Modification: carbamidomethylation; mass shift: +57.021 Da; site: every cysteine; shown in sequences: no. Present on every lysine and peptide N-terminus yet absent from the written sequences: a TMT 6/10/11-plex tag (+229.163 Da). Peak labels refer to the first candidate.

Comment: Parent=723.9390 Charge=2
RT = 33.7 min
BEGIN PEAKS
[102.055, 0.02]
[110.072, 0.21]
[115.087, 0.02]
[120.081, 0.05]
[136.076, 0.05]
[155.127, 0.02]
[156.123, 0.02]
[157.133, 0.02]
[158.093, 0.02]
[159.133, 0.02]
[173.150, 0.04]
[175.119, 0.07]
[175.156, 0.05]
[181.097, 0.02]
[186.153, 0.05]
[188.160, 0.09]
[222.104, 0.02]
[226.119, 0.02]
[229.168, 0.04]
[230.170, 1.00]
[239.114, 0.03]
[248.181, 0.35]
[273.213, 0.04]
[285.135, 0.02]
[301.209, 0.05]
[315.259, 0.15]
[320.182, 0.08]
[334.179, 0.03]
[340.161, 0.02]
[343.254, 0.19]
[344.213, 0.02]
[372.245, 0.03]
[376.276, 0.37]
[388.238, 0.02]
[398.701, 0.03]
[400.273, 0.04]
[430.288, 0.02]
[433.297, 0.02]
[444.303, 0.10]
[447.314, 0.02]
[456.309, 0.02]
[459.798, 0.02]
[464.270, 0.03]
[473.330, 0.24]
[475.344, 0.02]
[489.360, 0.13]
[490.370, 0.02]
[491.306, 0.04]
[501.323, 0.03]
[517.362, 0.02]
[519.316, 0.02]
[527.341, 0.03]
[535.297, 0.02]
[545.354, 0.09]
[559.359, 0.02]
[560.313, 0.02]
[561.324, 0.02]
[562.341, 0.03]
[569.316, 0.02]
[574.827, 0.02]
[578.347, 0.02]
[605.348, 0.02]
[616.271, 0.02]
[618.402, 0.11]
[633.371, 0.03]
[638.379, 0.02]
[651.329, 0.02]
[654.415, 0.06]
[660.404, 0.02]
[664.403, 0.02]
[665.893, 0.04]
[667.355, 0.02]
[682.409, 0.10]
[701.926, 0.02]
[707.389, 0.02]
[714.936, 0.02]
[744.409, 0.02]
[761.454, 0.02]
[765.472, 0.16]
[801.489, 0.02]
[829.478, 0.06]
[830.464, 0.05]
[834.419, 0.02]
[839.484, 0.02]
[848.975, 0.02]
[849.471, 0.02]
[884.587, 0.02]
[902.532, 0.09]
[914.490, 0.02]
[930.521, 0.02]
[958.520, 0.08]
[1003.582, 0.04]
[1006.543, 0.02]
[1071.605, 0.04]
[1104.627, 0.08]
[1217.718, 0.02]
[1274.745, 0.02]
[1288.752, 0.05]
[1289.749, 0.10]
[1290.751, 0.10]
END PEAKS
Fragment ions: 376.28: y1+, 489.36: y2+, 618.40: y3+, 765.47: y4+, 902.53: y5+, 1003.58: y6+, 1104.63: y7+, 343.25: b1+, 444.30: b2+, 545.35: b3+, 682.41: b4+, 829.48: b5+, 958.52: b6+, 1071.61: b7+, 527.34: b3-H2O+, 664.40: b4-H2O+, 315.26: a1+, 654.42: a4+, 930.52: a6+, 714.94: p-H2O++, 340.16: int(TTH), 102.06: immonium E, 110.07: immonium H, 120.08: immonium F, 230.17: cleaved tag
Leading candidate: ITTHFELK (firm)
Calculated monoisotopic mass: 1445.8648 Da
Error: -0.9 ppm
Source protein: GTP:AMP phosphotransferase AK3, mitochondrial (AK3, Q9UIJ7)
Observed mass: 1445.863 Da
Residues whose order the peaks leave open: none

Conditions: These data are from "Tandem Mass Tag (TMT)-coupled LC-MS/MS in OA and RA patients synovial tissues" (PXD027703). The sample was sourced from Homo sapiens. Conditions of this sample: run type: fraction series; material: synovial tissue; mixed groups: rheumatoid arthritis pools and osteoarthritis pools; extract: high pH reversed-phase peptide fraction. For digestion, trypsin was used. Spectra were acquired by HCD fragmentation; the instrument was Q Exactive.